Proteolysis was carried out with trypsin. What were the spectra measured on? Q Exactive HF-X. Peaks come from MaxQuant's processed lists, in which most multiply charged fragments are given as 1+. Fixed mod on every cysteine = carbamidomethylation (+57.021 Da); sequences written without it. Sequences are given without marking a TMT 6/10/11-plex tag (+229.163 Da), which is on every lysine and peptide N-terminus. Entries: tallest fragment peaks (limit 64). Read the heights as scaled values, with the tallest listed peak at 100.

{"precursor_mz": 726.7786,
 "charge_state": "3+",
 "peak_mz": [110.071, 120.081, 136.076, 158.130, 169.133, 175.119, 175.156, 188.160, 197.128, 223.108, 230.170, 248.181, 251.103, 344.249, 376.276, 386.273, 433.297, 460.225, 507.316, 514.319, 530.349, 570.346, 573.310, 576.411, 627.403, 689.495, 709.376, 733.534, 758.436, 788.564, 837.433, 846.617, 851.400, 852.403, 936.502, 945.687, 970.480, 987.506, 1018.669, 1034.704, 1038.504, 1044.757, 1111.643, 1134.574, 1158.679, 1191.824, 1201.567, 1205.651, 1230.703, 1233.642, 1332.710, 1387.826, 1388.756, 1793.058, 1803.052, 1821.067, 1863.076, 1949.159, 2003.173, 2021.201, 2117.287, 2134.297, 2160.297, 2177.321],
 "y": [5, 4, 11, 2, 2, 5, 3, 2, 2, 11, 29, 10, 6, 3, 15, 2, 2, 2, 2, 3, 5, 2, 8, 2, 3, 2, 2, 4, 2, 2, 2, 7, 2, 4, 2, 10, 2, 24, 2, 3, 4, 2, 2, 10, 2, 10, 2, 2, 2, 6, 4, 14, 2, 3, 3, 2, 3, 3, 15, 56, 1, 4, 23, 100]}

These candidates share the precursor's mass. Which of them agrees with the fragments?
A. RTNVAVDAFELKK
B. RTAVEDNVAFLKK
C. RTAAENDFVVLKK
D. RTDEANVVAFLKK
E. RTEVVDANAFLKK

C, peptide RTAAENDFVVLKK.

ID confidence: 0.99
Peak labels: immonium F at 120.081; intact tag at 230.170; y1 at 376.276; b1 at 386.273; y2 at 733.534; b5 at 758.436; y3 at 846.617; y4 at 945.687; b7-NH3 at 970.480; b7 at 987.506; y5 at 1044.757; b8 at 1134.574; y6 at 1191.824; a9 at 1205.651; b9 at 1233.642; b10 at 1332.710; y12 at 1793.058; b12 at 1803.052